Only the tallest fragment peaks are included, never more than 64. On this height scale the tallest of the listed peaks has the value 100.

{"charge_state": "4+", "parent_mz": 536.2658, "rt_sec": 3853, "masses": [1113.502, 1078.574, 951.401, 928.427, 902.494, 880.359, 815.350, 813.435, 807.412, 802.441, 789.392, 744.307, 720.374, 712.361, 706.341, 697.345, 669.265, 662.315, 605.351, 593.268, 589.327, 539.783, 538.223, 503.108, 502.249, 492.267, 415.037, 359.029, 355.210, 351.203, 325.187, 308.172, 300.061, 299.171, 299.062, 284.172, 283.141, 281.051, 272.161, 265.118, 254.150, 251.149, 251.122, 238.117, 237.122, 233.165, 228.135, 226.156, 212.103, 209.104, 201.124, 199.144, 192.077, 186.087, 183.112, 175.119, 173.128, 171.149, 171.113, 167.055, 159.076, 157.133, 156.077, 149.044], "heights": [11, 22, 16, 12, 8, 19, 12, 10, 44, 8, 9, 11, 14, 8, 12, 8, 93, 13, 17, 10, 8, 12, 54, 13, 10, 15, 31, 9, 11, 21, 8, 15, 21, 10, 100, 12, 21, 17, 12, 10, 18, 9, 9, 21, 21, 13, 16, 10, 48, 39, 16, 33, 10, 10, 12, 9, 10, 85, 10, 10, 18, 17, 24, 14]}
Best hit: AHVDDMPNALSALSDLHAHK
Estimated confidence: 99%
Formula: C91H144N28O30S | Calculated monoisotopic mass: 2141.0324 Da | Precursor error: +0.8 ppm | Explained intensity: 41% | Protein match: Hemoglobin subunit alpha (HBA1, P69905) | Position in protein: 72-91 | Species: Homo sapiens
Assignments:
y2: 284.172
y3: 355.210
y4: 492.267
y5: 605.351
y6: 720.374
y7: 807.412
y10: 1078.574
y10(2+): 539.783
b2: 209.104
b3: 308.172
b4(2+): 212.103
b5: 538.223
b6: 669.265
b8: 880.359
b9: 951.401
y7-18: 789.392
y8-18: 902.494
int ALS-18: 254.150
int ALS: 272.161
int PNA: 283.141
int NAL: 299.171

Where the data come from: The sample comes from Homo sapiens. The sample: material: wound fluid; clinical group: fingertip amputation wound; treatment: silicone finger cap. Cleaved with trypsin. The experiment used Q Exactive HF as its mass spectrometer.